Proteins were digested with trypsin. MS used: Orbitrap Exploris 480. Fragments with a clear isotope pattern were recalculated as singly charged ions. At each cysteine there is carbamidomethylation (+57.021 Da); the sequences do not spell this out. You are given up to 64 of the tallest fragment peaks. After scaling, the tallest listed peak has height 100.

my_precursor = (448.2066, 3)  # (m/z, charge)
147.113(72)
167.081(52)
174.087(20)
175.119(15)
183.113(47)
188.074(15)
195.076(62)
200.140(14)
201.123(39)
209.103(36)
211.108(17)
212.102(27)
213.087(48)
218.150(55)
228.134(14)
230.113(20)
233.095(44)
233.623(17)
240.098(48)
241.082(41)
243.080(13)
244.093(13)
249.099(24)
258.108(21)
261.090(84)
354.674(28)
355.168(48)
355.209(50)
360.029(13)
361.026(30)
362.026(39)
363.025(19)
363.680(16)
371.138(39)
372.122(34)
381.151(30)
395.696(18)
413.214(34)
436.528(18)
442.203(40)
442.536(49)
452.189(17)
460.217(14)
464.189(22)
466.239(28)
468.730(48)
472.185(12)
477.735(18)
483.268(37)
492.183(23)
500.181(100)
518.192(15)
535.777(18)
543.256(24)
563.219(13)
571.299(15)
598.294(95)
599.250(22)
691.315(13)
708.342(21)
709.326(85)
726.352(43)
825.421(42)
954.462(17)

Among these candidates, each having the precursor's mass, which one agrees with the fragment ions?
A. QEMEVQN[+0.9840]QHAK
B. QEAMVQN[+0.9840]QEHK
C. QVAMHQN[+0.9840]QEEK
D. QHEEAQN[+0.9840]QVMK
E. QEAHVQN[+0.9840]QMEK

Option A: QEMEVQN[+0.9840]QHAK. For the b and y ions, the match counts are 14 for A, 4 for B, 2 for C, 1 for D and 3 for E.

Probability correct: 98%
Annotated peaks: 147.113 is y1+; 200.140 is y2-H2O+; 201.123 is y2-NH3+; 209.103 is HA internal; 218.150 is y2+; 228.134 is VQ internal; 230.113 is a2+; 233.095 is EM-CO internal; 233.623 is y4-NH3++; 240.098 is b2-H2O+; 241.082 is b2-NH3+; 243.080 is EM-H2O internal; 244.093 is QN[+0.9840] internal; 258.108 is b2+; 261.090 is EM internal; 355.168 is y6-NH3++; 355.209 is y3+; 363.680 is y6++; 371.138 is b3-H2O+; 372.122 is b3-NH3+; 381.151 is N[+0.9840]QH internal; 413.214 is y7++; 442.203 is parent-H2O+++; 442.536 is parent-H2O+++ isotope; 452.189 is N[+0.9840]QHA internal; 466.239 is y4-NH3+; 468.730 is y8-H2O++; 477.735 is y8++; 483.268 is y4+; 500.181 is b4-H2O+; 518.192 is b4+; 543.256 is y9++; 598.294 is y5+; 599.250 is b5-H2O+; 709.326 is y6-NH3+; 726.352 is y6+; 825.421 is y7+; 954.462 is y8+